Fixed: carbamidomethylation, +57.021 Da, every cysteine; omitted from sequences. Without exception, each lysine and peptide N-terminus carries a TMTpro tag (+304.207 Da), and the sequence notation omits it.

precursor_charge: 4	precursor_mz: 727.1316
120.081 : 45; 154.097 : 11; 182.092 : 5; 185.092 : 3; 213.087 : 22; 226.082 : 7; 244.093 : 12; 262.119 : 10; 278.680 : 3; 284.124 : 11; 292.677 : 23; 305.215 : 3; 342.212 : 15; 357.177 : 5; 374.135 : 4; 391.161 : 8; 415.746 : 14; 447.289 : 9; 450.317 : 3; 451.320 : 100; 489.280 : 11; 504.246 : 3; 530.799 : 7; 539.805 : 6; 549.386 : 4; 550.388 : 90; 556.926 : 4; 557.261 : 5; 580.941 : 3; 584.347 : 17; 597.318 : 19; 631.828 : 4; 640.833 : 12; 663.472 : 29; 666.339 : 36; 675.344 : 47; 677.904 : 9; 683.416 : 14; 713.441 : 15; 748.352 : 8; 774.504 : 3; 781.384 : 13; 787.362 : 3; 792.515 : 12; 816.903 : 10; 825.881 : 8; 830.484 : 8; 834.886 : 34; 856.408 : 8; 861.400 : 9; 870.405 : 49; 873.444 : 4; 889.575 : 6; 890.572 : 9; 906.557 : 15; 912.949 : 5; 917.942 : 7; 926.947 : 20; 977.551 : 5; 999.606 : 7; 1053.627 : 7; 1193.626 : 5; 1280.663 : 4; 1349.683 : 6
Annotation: {"y1": 451.320, "y2": 550.388, "y3": 663.472, "y4": 792.515, "y5": 906.557, "y6": 1053.627, "b2": 447.289, "b3": 584.347, "b3++": 292.677, "b4": 683.416, "b4++": 342.212, "b5": 830.484, "b5++": 415.746, "b6": 977.551, "b6++": 489.280, "b7++": 539.805, "b8": 1193.626, "b8++": 597.318, "b9": 1280.663, "b9++": 640.833, "b12++": 834.886, "b13++": 870.405, "b14++": 926.947, "y4-H2O": 774.504, "b7-H2O++": 530.799, "b9-H2O++": 631.828, "b12-H2O++": 825.881, "b13-H2O++": 861.400, "b14-H2O++": 917.942, "internal NE-H2O": 226.082, "internal NE": 244.093, "internal FN": 262.119, "internal NEL": 357.177, "internal FNE": 391.161, "internal LFNE": 504.246, "imm(F)": 120.081, "whole tag": 305.215}
Call: AAHVFFTDSCP[+15.9949]DALFNELVK (moderate)

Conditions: The sample originates from Mus musculus. Experimental condition: extract: streptavidin-enriched biotinylated proteins; fraction: fraction 8. Proteolysis was carried out with trypsin. How were the ions fragmented? By HCD.